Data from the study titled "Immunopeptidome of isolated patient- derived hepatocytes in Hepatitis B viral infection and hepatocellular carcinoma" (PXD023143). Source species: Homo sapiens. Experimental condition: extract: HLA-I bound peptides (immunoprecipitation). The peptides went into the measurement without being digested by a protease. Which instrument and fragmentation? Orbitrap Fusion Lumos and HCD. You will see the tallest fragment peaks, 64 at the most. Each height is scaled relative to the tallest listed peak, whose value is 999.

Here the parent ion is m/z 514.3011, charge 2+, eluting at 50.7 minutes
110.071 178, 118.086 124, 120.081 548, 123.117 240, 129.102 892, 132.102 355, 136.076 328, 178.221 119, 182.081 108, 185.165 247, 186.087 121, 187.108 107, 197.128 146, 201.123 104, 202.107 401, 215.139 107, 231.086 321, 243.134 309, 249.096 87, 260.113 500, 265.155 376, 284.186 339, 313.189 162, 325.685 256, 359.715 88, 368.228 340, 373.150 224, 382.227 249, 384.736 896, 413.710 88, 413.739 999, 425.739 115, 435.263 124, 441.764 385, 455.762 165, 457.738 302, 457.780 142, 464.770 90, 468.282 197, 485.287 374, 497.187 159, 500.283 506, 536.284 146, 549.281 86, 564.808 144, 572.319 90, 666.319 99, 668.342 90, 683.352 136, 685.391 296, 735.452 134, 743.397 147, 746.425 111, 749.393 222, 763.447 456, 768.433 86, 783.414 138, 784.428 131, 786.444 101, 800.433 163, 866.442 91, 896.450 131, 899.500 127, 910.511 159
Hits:
#1 KVVEHGLFV [firm, 99%]
Modifications: none
Mass error: +1.4 ppm
Explained intensity: 22%
Backbone bonds with an ion: 7 of 8
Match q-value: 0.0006
Protein match: Ubiquitin carboxyl-terminal hydrolase 4 (USP4, Q13107)
Organism: Homo sapiens
Neutral mass: 1026.588 Da
Fragment assignments:
110.071 178 imm. H, 118.086 124 y1, 120.081 548 imm. F, 123.117 240 ?, 129.102 892 ?, 132.102 355 ?, 136.076 328 ?, 178.221 119 ?, 182.081 108 ?, 185.165 247 ?, 186.087 121 ?, 187.108 107 ?, 197.128 146 ?, 201.123 104 ?, 202.107 401 ?, 215.139 107 ?, 231.086 321 ?, 243.134 309 ?, 249.096 87 ?, 260.113 500 ?, 265.155 376 y2, 284.186 339 ?, 313.189 162 ?, 325.685 256 b6^2, 359.715 88 ?, 368.228 340 ?, 373.150 224 ?, 382.227 249 b7^2, 384.736 896 ?, 413.710 88 ?, 413.739 999 ?, 425.739 115 ?, 435.263 124 y4, 441.764 385 ?, 455.762 165 b8^2, 457.738 302 ?, 457.780 142 ?, 464.770 90 ?, 468.282 197 ?, 485.287 374 ?, 497.187 159 ?, 500.283 506 ?, 536.284 146 ?, 549.281 86 ?, 564.808 144 ?, 572.319 90 y5, 666.319 99 ?, 668.342 90 ?, 683.352 136 y6-H2O, 685.391 296 ?, 735.452 134 a7, 743.397 147 ?, 746.425 111 b7-NH3, 749.393 222 ?, 763.447 456 b7, 768.433 86 ?, 783.414 138 ?, 784.428 131 ?, 786.444 101 ?, 800.433 163 y7, 866.442 91 ?, 896.450 131 ?, 899.500 127 y8, 910.511 159 b8